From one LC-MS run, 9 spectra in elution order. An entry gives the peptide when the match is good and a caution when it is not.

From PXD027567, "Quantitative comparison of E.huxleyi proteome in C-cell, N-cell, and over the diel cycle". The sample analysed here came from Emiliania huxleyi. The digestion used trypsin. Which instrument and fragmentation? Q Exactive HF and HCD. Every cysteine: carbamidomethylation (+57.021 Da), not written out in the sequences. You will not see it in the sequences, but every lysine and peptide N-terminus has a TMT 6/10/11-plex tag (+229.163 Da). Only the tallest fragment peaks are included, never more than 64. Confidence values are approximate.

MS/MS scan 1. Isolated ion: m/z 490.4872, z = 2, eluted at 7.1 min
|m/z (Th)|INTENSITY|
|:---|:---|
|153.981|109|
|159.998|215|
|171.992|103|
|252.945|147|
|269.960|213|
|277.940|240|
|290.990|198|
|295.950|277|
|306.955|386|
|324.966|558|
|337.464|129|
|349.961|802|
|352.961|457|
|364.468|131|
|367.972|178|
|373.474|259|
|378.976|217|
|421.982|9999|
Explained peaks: none
Ranked matches: none found
Measured neutral mass: 978.960 Da

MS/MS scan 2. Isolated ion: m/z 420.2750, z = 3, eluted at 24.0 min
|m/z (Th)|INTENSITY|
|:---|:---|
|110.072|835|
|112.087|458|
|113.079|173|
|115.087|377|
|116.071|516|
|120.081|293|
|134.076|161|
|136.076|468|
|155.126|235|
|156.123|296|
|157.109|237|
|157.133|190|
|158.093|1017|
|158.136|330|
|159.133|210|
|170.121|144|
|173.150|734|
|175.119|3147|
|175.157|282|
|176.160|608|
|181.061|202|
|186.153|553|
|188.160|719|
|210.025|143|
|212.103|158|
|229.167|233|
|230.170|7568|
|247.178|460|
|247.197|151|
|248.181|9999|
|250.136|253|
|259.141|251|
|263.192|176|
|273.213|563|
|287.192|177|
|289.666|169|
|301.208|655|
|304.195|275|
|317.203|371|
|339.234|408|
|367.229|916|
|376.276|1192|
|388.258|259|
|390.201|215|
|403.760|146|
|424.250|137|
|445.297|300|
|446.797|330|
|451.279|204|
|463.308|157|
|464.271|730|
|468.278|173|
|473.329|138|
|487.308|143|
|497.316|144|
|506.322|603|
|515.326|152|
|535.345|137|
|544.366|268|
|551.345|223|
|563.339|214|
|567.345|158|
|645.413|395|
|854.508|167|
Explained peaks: none
Ranked matches: none found
Measured neutral mass: 1257.803 Da

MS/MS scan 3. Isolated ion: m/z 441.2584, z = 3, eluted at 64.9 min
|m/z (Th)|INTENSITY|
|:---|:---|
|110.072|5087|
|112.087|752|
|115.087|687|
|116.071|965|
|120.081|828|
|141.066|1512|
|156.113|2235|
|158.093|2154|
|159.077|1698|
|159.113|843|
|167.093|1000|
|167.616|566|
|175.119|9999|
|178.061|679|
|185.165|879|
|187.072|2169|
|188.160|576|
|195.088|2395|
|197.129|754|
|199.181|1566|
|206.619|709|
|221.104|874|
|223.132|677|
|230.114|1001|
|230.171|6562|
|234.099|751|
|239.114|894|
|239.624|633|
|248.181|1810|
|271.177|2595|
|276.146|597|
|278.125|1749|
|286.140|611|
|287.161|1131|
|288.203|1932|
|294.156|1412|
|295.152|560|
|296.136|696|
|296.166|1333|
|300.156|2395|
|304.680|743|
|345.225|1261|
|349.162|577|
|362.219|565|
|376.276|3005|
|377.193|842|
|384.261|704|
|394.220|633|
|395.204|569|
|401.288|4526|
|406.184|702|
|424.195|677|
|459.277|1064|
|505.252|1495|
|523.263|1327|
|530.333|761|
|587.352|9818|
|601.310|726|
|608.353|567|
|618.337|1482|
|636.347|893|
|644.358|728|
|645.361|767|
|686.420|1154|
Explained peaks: none
Ranked matches: no peptide assigned
Measured neutral mass: 1320.753 Da

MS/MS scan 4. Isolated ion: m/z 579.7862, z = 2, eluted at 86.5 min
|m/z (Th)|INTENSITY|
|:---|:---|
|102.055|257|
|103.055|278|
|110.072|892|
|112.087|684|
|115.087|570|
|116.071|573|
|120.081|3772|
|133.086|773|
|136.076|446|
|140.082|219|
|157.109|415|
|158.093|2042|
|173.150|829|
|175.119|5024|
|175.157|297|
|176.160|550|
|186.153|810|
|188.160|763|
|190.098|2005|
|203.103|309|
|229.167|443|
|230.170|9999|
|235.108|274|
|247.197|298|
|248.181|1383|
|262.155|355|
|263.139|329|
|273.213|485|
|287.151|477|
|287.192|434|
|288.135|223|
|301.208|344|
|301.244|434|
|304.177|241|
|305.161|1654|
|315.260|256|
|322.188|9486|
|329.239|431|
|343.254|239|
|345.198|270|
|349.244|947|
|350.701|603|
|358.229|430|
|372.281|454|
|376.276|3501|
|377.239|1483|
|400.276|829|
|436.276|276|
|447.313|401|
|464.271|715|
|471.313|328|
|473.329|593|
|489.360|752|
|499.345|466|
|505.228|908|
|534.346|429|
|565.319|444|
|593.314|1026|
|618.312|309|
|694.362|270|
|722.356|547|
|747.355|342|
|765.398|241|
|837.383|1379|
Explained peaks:
| m/z | ion |
|---|---|
| 175.119 | y(1) |
| 322.188 | y(2) |
| 377.239 | b(1) |
| 464.271 | b(2) |
| 593.314 | b(3) |
| 722.356 | b(4) |
| 837.383 | b(5) |
| 157.109 | y(1)-H2O |
| 158.093 | y(1)-NH3 |
| 304.177 | y(2)-H2O |
| 305.161 | y(2)-NH3 |
| 349.244 | a(1) |
| 436.276 | a(2) |
| 565.319 | a(3) |
| 694.362 | a(4) |
| 102.055 | immonium E |
| 112.087 | immonium R-NH3 |
| 120.081 | immonium F |
| 230.170 | tag ion |
Ranked matches:
1) FSEEDFR	0.80
Measured neutral mass: 1157.558 Da

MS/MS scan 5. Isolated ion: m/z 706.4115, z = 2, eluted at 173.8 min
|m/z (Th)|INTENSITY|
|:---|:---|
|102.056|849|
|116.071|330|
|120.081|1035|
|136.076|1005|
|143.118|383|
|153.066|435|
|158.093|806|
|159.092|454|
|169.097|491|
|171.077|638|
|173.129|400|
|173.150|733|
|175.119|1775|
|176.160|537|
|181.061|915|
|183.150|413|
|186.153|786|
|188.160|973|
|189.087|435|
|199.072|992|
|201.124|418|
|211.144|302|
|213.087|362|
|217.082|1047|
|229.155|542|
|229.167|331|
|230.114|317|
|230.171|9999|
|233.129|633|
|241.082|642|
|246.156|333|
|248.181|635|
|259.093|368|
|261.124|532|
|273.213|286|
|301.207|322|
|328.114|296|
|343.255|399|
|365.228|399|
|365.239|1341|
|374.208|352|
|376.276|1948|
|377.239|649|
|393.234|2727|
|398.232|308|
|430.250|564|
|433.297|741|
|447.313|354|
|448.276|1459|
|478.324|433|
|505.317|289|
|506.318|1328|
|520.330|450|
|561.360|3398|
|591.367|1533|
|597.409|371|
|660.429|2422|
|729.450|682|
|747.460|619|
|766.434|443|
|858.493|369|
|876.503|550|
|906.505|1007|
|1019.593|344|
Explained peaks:
| m/z | ion |
|---|---|
| 175.119 | y(1) |
| 906.505 | y(8) |
| 1019.593 | y(9) |
| 393.234 | b(1) |
| 506.318 | b(2) |
| 766.434 | b(4) |
| 158.093 | y(1)-NH3 |
| 365.239 | a(1) |
| 478.324 | a(2) |
| 136.076 | immonium Y |
| 230.171 | tag ion |
Ranked matches:
1) YLPYLSTGLR	0.60
Measured neutral mass: 1410.808 Da

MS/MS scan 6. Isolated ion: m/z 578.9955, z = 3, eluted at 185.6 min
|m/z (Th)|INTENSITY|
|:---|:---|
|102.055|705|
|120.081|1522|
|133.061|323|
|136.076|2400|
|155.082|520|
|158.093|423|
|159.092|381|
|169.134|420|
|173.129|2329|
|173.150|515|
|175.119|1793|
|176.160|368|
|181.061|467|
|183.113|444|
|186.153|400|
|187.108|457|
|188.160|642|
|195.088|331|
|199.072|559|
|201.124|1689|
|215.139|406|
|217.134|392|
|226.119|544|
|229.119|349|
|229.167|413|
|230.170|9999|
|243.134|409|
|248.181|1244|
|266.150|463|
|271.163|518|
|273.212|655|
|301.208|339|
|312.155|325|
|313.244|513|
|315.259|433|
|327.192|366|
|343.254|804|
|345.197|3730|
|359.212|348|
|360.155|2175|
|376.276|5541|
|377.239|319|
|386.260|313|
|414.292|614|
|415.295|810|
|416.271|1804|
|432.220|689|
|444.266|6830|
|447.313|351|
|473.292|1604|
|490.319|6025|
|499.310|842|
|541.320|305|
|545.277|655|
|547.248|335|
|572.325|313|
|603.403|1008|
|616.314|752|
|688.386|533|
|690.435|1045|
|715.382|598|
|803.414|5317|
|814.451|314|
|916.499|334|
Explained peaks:
| m/z | ion |
|---|---|
| 376.276 | y(1) |
| 490.319 | y(2) |
| 603.403 | y(3) |
| 690.435 | y(4) |
| 345.197 | b(1) |
| 444.266 | b(2) |
| 541.320 | b(3) |
| 688.386 | b(4) |
| 803.414 | b(5) |
| 916.499 | b(6) |
| 473.292 | y(2)-NH3 |
| 416.271 | a(2) |
| 173.129 | int. SL-CO |
| 183.113 | int. SL-H2O |
| 201.124 | int. SL |
| 215.139 | int. IE-CO |
| 229.119 | int. DI |
| 243.134 | int. IE |
| 360.155 | int. PFD |
| 102.055 | immonium E |
| 120.081 | immonium F |
| 230.170 | tag ion |
Ranked matches:
1) DVPFDIESLNK	0.99
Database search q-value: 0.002; Measured neutral mass: 1733.965 Da

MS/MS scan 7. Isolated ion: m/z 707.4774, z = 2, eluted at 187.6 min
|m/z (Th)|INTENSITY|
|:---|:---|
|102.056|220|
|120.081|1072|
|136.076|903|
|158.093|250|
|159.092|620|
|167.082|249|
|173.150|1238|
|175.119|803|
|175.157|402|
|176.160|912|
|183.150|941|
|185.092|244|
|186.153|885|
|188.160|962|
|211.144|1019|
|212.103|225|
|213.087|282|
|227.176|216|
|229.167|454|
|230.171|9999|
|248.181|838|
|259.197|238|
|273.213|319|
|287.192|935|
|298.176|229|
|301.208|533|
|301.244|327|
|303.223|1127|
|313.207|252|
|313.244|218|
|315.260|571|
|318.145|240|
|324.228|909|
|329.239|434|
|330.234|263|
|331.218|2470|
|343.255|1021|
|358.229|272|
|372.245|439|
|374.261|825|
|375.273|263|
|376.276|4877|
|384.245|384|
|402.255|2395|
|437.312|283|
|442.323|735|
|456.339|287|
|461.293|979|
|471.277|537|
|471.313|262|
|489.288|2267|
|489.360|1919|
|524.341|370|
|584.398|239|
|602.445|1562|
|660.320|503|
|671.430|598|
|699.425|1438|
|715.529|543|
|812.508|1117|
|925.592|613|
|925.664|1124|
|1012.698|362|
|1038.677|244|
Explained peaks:
| m/z | ion |
|---|---|
| 376.276 | y(1) |
| 489.360 | y(2) |
| 602.445 | y(3) |
| 715.529 | y(4) |
| 358.229 | b(1) |
| 471.313 | b(2) |
| 699.425 | b(4) |
| 812.508 | b(5) |
| 925.592 | b(6) |
| 1038.677 | b(7) |
| 330.234 | a(1) |
| 671.430 | a(4) |
| 102.056 | immonium E |
| 230.171 | tag ion |
Ranked matches:
1) QLVELLLK	0.40
2) QIVELLLK	0.40
The I/L forms fit the peaks equally well.
Measured neutral mass: 1412.940 Da

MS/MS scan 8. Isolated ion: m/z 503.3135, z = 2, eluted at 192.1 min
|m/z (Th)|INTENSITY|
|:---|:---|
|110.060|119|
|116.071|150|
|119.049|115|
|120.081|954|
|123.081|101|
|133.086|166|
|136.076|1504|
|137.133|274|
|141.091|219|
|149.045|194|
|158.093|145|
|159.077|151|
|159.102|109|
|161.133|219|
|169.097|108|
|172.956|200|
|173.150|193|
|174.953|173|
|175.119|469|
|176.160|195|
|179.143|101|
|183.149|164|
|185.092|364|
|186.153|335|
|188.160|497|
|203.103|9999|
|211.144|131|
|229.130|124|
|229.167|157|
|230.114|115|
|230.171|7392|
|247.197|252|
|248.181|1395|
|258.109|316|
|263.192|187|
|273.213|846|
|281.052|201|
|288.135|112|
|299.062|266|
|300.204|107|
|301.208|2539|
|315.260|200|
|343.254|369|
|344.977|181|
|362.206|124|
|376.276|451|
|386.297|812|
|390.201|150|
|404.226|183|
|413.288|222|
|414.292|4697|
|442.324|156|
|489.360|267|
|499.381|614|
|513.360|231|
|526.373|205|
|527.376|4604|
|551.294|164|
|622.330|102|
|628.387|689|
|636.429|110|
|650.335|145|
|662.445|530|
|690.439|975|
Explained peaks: none
Ranked matches: no confident match
Measured neutral mass: 1004.612 Da

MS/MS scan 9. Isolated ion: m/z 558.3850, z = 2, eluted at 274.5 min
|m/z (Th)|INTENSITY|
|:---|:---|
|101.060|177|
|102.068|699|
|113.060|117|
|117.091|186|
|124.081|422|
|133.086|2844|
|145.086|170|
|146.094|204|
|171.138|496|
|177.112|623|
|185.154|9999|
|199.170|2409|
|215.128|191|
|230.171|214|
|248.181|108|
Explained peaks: none
Ranked matches: unidentified
Measured neutral mass: 1114.755 Da